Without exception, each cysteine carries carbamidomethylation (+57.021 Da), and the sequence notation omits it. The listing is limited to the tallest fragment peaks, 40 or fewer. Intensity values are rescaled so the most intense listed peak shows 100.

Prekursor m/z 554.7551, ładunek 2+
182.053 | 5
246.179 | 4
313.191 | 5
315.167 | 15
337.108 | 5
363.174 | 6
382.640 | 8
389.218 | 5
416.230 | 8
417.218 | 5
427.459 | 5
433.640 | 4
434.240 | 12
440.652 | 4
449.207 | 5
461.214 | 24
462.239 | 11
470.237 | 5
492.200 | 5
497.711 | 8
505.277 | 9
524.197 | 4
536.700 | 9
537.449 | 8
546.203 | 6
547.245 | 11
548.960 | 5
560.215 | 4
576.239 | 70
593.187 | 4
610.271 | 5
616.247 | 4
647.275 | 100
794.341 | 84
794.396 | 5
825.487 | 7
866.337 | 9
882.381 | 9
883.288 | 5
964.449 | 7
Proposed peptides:
1. SGGLFAN[Deamidated]GDNR, confident, 98%
Modifications: deamidation on N7
Chemical formula: C45H69N15O18
Theoretical neutral mass: 1107.4945 Da
Mass error: +1.0 ppm
Intensity explained: 64%
Bonds covered: 5 of 10
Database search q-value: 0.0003
Source protein: TonB-dependent receptor (CCNA_03574, A0A0H3CDQ6)
Organism: Caulobacter vibrioides
Precursor neutral mass: 1107.496 Da
Stretches of unproven order: S1-G2, G3-L4, G8-R11
Fragment ions:
y4	461.214
y5	576.239
y6	647.275
y7	794.341
y9	964.449
b4	315.167
b5	462.239
a5	434.240
internal-GLFA	389.218

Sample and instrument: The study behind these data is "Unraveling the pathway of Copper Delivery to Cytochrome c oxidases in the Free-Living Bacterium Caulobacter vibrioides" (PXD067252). The analysed material came from Caulobacter vibrioides NA1000. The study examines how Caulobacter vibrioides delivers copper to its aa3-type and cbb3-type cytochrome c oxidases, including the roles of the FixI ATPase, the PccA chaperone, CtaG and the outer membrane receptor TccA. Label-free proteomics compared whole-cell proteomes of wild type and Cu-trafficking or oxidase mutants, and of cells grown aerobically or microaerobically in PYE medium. Experimental condition: strain: NA1000; material: whole cells. Proteins were digested with trypsin. The mass spectrometer was timsTOF Pro.